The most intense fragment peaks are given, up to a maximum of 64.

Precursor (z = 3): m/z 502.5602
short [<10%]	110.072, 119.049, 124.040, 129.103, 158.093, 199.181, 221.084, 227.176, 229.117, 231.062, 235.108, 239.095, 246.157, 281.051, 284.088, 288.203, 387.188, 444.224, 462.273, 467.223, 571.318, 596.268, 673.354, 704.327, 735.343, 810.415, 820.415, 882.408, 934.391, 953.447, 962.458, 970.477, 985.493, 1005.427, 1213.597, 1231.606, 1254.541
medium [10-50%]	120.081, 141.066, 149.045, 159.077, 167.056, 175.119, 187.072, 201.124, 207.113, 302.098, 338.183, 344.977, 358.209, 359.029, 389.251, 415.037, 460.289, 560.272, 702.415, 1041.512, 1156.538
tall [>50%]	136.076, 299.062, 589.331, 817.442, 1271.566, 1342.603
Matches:
1. YADDAAFREEYR	99%
Molecular formula: C66H92N18O23
Precursor mass error: +0.3 ppm
Explained intensity: 42%
Source protein: Alpha-1,4 glucan phosphorylase (malP, A0A7H8UC67)
Species: Enterobacter cloacae
Precursor neutral mass: 1504.659 Da
Fragment matches:
120.081,Imm-F
136.076,Imm-Y
158.093,y1-NH3
175.119,y1
207.113,a2
235.108,b2
302.098,int. ADD
338.183,y2
467.223,y3
596.268,y4
735.343,y5-NH3
882.408,y6-NH3
953.447,y7-NH3
970.477,y7
1041.512,y8
1156.538,y9
1254.541,y10-NH3
1271.566,y10
1342.603,y11

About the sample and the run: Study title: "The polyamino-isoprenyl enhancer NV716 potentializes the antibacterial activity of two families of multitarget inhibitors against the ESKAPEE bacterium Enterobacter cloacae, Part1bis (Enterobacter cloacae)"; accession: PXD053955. Biological source: Enterobacter cloacae. Recorded for this sample: strain: ATCC 23355; material: cell lysate; extract: streptavidin enrichment of click-labelled proteins. Proteins were cut into peptides with trypsin. Spectra from Q Exactive Plus. Peaks come from MaxQuant's processed lists, in which most multiply charged fragments are given as 1+.